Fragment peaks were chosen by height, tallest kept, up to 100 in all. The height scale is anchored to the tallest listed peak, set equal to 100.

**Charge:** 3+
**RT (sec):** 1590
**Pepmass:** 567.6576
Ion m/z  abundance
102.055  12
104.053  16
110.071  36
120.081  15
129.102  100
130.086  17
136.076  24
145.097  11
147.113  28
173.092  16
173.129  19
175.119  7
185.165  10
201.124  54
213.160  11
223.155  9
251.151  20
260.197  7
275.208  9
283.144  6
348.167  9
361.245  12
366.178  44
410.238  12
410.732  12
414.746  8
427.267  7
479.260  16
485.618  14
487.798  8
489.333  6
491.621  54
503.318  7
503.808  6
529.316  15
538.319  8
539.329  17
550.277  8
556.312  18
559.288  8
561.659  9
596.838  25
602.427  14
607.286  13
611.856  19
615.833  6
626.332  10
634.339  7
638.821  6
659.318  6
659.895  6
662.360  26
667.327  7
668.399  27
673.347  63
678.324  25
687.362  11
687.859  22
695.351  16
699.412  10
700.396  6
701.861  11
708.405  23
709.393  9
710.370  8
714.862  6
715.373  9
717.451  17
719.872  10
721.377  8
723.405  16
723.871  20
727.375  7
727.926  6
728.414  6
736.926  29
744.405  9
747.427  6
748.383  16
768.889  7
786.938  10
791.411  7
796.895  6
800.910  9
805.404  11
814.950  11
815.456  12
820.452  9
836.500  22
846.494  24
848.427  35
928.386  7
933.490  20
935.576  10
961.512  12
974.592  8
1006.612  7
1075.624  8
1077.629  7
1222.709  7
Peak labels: y1 +K (147.113), y2 +L (260.197), y3 +T (361.245), y4 +K (489.333), y5 +L (602.427), y6 +D (717.451), y7 +E (846.494), y8 +K (974.592), y8²⁺ (487.798), y9 +T (1075.624), y9²⁺ (538.319), y10 +F (1222.709), y10²⁺ (611.856), y11²⁺ +L (668.399), y12²⁺ +H (736.926), y12³⁺ (491.621), b3 +DIH (366.178), b4 +L (479.260), b5 +F (626.332), b6 +T (727.375), b9²⁺ +KED (550.277), b12²⁺ +LKT (721.377), y1-H2O (129.102), y1-NH3 (130.086), y7-H2O²⁺ (414.746), y9-H2O²⁺ (529.316), y11-NH3²⁺ (659.895), y12-H2O²⁺ (727.926), y12-NH3²⁺ (728.414), b3-H2O (348.167), b11-NH3²⁺ (662.360), a2 (201.124), p-H2O³⁺ (561.659), immonium E (102.055), immonium H (110.071), immonium F (120.081)
Leading candidate: DIHLFTKEDLKTLK
Reliability: firm
Elemental formula: C78H129N19O23 | Matched intensity: 45% | Bonds covered: 12 of 13 | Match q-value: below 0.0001 | From protein: NADH:flavin oxidoreductase/NADH oxidase (Amuc_1951, B2UNP8) | Position in protein: 354-367 | Taxon: Akkermansia muciniphila | Residues whose order the peaks leave open: D1-I2
Probable second peptide in the scan: TALGLAAETMR, 2+, precursor 567.30. Ions: b2 (173.092), y1 (175.119), y5 (607.286), y6 (678.324), y7 (791.411), y8 (848.427), y9 (961.512)

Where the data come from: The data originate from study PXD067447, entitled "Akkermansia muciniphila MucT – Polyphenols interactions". The sample derives from Akkermansia muciniphila ATCC BAA-835. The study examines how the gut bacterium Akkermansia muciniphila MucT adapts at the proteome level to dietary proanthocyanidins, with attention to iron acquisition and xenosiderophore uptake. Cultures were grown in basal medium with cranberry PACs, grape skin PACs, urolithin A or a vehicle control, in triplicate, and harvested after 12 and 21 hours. Experimental condition: strain: MucT (ATCC BAA-835); material: cells; medium: basal medium; treatment: vehicle control; time: 12 h. enzyme=trypsin. Instrument: Orbitrap Exploris 480; fragmentation: HCD.